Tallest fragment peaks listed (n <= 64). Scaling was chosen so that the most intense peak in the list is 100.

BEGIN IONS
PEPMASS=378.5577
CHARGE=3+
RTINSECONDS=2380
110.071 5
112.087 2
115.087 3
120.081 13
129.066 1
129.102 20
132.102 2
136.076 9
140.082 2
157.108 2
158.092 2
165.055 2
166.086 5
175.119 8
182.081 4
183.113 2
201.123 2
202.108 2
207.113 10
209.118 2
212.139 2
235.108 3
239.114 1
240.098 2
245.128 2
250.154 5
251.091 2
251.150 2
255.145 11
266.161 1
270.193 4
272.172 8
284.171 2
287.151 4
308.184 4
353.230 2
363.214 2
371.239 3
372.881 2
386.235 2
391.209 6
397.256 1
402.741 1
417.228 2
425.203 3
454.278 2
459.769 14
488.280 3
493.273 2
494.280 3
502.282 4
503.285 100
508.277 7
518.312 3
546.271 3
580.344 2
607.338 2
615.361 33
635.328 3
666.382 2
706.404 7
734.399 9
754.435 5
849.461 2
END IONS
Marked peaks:
y8++: 503.285
y5: 615.361
y7++: 459.769
imm F: 120.081
y2-NH3: 255.145
int SF-CO: 207.113
y2: 272.172
y1: 175.119
int SFR: 391.209
y6-NH3: 754.435
b4-NH3: 502.282
y5++: 308.184
y8-H2O++: 494.280
int SF: 235.108
y3: 371.239
y4: 518.312
int PF: 245.128
imm R-NH3: 112.087
y6++: 386.235
b4-H2O++: 251.150
y1-H2O: 157.108
parent-NH3+++: 372.881
y3-H2O: 353.230
y1-NH3: 158.092
Candidates:
  KSFRPFVPR 99%
Precursor mass error: +0.6 ppm
Backbone bonds with an ion: 8 of 8
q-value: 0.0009
Taxon: Homo sapiens
Observed mass: 1132.651 Da
Order not fixed by the main ion series: none

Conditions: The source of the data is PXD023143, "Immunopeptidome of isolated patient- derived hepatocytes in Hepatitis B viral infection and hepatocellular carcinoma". The sample comes from Homo sapiens. Recorded for this sample: extract: HLA-I bound peptides (immunoprecipitation). These are peptides measured without any protease digest. MS instrument: Orbitrap Fusion Lumos | fragmentation: HCD.